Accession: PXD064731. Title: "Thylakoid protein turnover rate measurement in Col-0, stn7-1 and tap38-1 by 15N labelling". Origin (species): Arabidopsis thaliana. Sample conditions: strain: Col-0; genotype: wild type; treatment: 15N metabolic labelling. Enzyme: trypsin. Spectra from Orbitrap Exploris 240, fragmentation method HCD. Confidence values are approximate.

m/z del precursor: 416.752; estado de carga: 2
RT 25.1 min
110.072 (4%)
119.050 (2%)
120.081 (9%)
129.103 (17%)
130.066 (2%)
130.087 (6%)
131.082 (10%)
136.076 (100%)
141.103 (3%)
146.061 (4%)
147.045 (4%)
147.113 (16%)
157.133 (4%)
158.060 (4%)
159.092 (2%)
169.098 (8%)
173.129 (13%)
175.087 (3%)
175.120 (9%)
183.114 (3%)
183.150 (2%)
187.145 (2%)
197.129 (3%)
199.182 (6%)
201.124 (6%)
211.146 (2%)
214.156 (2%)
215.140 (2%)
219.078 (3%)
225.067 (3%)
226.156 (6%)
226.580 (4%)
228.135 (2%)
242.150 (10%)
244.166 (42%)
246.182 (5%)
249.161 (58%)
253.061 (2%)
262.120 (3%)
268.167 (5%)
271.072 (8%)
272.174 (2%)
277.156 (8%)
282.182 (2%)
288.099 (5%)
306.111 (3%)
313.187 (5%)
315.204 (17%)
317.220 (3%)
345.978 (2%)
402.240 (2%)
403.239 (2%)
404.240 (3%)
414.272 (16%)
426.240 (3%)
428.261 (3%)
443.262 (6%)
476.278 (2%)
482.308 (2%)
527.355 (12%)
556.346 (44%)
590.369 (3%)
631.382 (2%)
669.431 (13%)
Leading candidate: YILQAPK [very strong]
Order not shown by the fragments: none
Matched peaks: 136.076: Imm-Y, 249.161: a2+, 556.346: y5+, 244.166: y2+, 129.103: y1-H2O+, 315.204: y3+, 147.113: y1+, 669.431: y6+, 242.150: LQ internal, 169.098: AP internal, 277.156: b2+, 130.087: y1-NH3+, 226.156: y2-H2O+, 443.262: y4+, 313.187: LQA internal, 141.103: AP-CO internal, 426.240: y4-NH3+, 214.156: LQ-CO internal